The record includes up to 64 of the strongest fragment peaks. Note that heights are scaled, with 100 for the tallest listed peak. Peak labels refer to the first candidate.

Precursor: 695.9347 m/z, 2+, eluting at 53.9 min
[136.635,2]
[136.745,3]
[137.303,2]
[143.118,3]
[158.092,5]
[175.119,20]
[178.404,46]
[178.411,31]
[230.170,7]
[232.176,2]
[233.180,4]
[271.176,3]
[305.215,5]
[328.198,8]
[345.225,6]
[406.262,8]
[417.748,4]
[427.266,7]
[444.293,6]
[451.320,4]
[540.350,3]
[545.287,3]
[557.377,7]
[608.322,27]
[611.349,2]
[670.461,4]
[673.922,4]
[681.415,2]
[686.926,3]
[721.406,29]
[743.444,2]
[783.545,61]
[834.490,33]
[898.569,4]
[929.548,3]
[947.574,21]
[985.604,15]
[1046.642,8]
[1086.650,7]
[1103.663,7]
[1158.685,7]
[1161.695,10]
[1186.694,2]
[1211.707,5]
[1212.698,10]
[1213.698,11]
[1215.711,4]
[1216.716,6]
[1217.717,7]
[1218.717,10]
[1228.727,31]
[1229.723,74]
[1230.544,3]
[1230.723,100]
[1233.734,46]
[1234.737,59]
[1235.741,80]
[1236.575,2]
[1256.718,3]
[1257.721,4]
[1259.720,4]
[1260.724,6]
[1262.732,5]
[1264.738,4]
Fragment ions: {"175.119": "y(1) +R", "345.225": "y(3) +GL", "444.293": "y(4) +V", "557.377": "y(5) +L", "670.461": "y(6) +I", "783.545": "y(7) +I", "898.569": "y(8) +D", "985.604": "y(9) +S", "406.262": "b(1) +[+304.2071]-T", "608.322": "b(3) +SD", "721.406": "b(4) +I", "834.490": "b(5) +I", "947.574": "b(6) +L", "1046.642": "b(7) +V", "1103.663": "b(8) +G", "158.092": "y(1)-NH3", "271.176": "y(2)-NH3", "328.198": "y(3)-NH3", "427.266": "y(4)-NH3", "540.350": "y(5)-NH3", "686.926": "prec-H2O++", "305.215": "intact tag"}
Suggested sequence: [+304.2071]-TSDIILVGLR - 99%
Mods: a TMTpro tag on the N-terminus
Share of listed intensity explained: 32%
Backbone bonds with an ion: 9 of 9
Termini: one end was not made by the enzyme
Order not fixed by the main ion series: none

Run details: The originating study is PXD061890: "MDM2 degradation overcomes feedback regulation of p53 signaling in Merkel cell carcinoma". Source species: Homo sapiens. Enzyme used for proteolysis: trypsin. Precursors were fragmented using HCD; instrument: Orbitrap Fusion Lumos.